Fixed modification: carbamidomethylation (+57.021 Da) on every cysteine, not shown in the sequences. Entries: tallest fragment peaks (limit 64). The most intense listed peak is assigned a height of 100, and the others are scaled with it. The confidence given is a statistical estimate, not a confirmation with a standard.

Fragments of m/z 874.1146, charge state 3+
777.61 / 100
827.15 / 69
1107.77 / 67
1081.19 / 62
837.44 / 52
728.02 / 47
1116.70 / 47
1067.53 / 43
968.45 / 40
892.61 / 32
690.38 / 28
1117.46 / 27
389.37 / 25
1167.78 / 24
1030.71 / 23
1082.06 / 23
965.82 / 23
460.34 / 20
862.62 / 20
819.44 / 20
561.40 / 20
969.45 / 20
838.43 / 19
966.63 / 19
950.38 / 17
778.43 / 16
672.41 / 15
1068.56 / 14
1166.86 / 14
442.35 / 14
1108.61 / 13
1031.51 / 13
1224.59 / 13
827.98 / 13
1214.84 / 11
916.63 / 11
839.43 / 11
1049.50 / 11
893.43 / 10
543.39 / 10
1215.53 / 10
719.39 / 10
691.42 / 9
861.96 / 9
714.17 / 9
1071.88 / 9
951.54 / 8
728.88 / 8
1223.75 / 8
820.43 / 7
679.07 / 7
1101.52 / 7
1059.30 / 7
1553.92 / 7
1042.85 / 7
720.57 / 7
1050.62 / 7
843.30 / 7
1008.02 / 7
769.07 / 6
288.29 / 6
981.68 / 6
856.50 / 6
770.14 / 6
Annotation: 288.29 -> y2+, 389.37 -> y3+, 442.35 -> y4-H2O+, 460.34 -> y4+, 543.39 -> y5-H2O+, 561.40 -> y5+, 672.41 -> y6-H2O+, 690.38 -> y6+, 691.42 -> y6+ M+1, 728.02 -> b14++, 777.61 -> b15++, 819.44 -> y7-H2O+, 827.15 -> b16++, 837.44 -> y7+, 838.43 -> y7+ M+1, 843.30 -> b8+, 892.61 -> b17++, 965.82 -> b18++, 968.45 -> y8+, 969.45 -> y8+ M+1, 1030.71 -> b19++, 1049.50 -> y9-H2O+, 1067.53 -> y9+, 1081.19 -> b20++, 1107.77 -> b21-H2O++, 1116.70 -> b21++, 1214.84 -> b23-H2O++, 1223.75 -> b23++, 1553.92 -> b15+
Suggested sequence: VEANADDQIAKDLAVVMFETATLR
Certainty: confident, 99%
Not ruled out: none
Formula: C113H186N30O39S; Calculated monoisotopic mass: 2619.3214 Da; Intensity explained: 68%; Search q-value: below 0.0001; Precursor neutral mass: 2619.322 Da; Stretches of unproven order: V1-Q8, I9-A14

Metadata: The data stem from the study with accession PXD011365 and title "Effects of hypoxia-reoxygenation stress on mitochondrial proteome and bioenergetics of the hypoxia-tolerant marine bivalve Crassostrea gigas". Sample source (organism): Magallana gigas. Sample conditions: material: gill mitochondria; extract: phosphoprotein-enriched mitochondrial proteins. The sample was digested using trypsin. The fragment scans are low resolution (about ±0.5 m/z).